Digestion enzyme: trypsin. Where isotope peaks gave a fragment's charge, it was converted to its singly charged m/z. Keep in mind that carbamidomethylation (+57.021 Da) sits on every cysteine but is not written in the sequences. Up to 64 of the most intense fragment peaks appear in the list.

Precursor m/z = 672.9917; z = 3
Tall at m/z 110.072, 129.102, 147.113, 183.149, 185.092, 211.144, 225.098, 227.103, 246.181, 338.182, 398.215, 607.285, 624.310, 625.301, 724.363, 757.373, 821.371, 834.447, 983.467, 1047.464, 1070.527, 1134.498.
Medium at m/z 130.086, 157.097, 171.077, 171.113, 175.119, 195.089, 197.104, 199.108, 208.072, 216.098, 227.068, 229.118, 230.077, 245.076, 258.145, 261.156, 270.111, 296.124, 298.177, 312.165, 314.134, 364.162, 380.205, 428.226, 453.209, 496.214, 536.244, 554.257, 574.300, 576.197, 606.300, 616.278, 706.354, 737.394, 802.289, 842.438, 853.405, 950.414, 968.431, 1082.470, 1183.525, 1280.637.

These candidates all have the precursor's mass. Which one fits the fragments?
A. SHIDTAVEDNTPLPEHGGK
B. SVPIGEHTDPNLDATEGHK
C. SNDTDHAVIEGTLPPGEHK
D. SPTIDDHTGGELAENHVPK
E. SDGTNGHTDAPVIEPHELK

Answer: A

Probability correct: 99%
Fragment annotation:
ion	m/z
y1 +K	147.113
y3 +GG	261.156
y4 +H	398.215
y6 +PE	624.310
y7 +L	737.394
y8 +P	834.447
b2 +SH	225.098
b3 +I	338.182
b4 +D	453.209
b5 +T	554.257
b7 +AV	724.363
b8 +E	853.405
b9 +D	968.431
b10 +N	1082.470
b11 +T	1183.525
y1-H2O	129.102
y1-NH3	130.086
y4-H2O	380.205
y6-H2O	606.300
b5-H2O	536.244
b6-H2O	607.285
b7-H2O	706.354
b9-H2O	950.414
a2	197.104
internal-AV	171.113
internal-PL-CO	183.149
internal-HG	195.089
internal-TP	199.108
internal-PL	211.144
internal-NT	216.098
internal-ED-H2O	227.068
internal-PE	227.103
internal-ID	229.118
internal-DN	230.077
internal-ED	245.076
internal-PEH	364.162
internal-PLPEH	574.300
immonium H	110.072